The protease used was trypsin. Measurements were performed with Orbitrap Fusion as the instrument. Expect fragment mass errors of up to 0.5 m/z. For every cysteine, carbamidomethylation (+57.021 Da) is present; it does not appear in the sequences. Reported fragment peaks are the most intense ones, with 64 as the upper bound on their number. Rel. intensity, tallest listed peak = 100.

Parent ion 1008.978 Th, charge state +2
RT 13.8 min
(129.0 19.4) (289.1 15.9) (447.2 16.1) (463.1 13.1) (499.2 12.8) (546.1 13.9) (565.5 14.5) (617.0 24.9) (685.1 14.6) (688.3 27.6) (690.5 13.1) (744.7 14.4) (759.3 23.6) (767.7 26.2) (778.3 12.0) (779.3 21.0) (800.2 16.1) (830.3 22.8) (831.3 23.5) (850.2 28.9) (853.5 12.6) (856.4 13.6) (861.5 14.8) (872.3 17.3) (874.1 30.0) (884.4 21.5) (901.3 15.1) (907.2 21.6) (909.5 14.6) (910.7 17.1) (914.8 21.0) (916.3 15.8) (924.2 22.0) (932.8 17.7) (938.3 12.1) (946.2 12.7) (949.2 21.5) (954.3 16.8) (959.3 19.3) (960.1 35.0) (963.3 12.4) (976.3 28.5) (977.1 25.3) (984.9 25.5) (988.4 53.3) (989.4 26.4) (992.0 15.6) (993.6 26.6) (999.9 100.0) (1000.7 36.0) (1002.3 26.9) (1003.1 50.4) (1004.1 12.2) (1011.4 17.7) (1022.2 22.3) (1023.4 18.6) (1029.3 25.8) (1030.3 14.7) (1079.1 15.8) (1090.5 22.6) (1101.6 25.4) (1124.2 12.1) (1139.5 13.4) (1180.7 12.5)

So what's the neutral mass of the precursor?
2015.941 Da = 2 × (m/z − 1.00728).

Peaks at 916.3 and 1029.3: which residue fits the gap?
The peaks are 113.0 apart, matching leucine or isoleucine (L/I) with residue mass 113.1.

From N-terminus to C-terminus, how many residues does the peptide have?
Length: 20 residues.

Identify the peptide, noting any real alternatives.
1. STTQCSNHLSAAAAAVNASR [very high]

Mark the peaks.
[(447.2, "y(4)"), (546.1, "y(5)"), (688.3, "y(7)"), (759.3, "y(8)"), (830.3, "y(9)"), (901.3, "y(10)"), (988.4, "y(11)"), (1101.6, "y(12)"), (914.8, "y(18)^2+"), (779.3, "b(7)"), (916.3, "b(8)"), (1029.3, "b(9)"), (884.4, "y(10)-NH3"), (1011.4, "b(9)-H2O"), (999.9, "precursor-H2O^2+"), (989.4, "y(11) M+1"), (1030.3, "b(9) M+1")]

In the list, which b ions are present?
b7, b8 and b9.

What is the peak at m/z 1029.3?
That peak, m/z 1029.3, is b(9): the first 9 residues (STTQCSNHL), charge 1+.